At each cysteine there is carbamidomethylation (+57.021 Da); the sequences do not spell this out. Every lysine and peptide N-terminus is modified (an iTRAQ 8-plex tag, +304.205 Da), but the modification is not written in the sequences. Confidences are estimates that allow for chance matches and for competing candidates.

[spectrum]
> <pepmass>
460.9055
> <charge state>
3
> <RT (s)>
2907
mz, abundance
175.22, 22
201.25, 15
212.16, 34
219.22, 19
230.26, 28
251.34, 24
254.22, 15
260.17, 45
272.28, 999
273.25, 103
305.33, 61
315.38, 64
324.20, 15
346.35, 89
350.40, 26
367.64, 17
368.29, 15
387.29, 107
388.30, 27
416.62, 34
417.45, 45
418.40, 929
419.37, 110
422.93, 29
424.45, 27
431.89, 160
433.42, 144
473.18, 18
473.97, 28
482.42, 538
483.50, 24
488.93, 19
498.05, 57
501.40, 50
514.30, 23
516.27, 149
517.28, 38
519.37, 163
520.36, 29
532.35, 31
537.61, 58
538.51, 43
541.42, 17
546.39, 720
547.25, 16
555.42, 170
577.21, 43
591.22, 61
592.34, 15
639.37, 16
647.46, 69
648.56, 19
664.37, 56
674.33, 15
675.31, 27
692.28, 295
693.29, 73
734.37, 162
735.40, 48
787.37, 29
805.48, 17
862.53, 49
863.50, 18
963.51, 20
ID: LTNEDSQNR
Probability correct: 70%
Annotation: 175.22 [y1], 417.45 [y3], 862.53 [y7], 431.89 [y7++], 963.51 [y8], 482.42 [y8++], 418.40 [b1], 519.37 [b2], 546.39 [b7++], 272.28 [y2-NH3], 501.40 [b2-H2O], 419.37 [b1 iso1], 520.36 [b2 iso1], 863.50 [y7 iso1]

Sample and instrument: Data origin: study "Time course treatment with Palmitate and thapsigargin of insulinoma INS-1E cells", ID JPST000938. The sample material stems from Rattus rattus. The sample: material: INS-1E insulinoma cells; strain: INS-1E. The sample was digested using trypsin. Recorded with CID fragmentation (instrument: LTQ Orbitrap Velos). Low-resolution MS/MS; allow 0.5 m/z on fragment masses.